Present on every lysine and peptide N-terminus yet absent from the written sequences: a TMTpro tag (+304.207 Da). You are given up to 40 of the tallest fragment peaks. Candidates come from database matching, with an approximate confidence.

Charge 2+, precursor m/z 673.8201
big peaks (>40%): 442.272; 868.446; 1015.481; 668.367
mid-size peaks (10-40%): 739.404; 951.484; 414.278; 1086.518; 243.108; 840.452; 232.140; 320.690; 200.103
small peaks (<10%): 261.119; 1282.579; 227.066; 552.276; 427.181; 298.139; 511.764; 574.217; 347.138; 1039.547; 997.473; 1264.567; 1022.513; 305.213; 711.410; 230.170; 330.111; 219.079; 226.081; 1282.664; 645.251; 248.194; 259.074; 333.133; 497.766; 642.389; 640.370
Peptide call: HPEAEM[Oxidation]AQN (near certain, 99%)
Theoretical neutral mass: 1345.6257 Da
Precursor mass error: -0.0 ppm
Explained intensity: 83%
Backbone bonds with an ion: 6 of 8
Protein's organism: Mus musculus
Precursor neutral mass: 1345.626 Da
Order not fixed by the main ion series: P2-E3, Q8-N9
Annotated peaks: 200.103 int AQ, 219.079 int M[Oxidation]A, 243.108 y(2)-H2O+, 261.119 y(2)+, 298.139 int PEA, 305.213 intact tag, 347.138 int M[Oxidation]AQ, 414.278 a(1)+, 427.181 int PEAE, 442.272 b(1)+, 574.217 int PEAEM[Oxidation], 640.370 a(3)+, 645.251 int PEAEM[Oxidation]A, 668.367 b(3)+, 711.410 a(4)+, 739.404 b(4)+, 840.452 a(5)+, 868.446 b(5)+, 951.484 b(6)-CH4SO+, 997.473 b(6)-H2O+, 1015.481 b(6)+, 1022.513 b(7)-CH4SO+, 1086.518 b(7)+

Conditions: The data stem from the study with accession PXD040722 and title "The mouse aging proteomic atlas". Derived from Mus musculus. Sample conditions: strain: C57BL/6J; genotype: wild type; mixed in run: ages 6, 15, 24 and 30 months. The proteins underwent trypsin digestion. Note that the instrument was Orbitrap Fusion Lumos.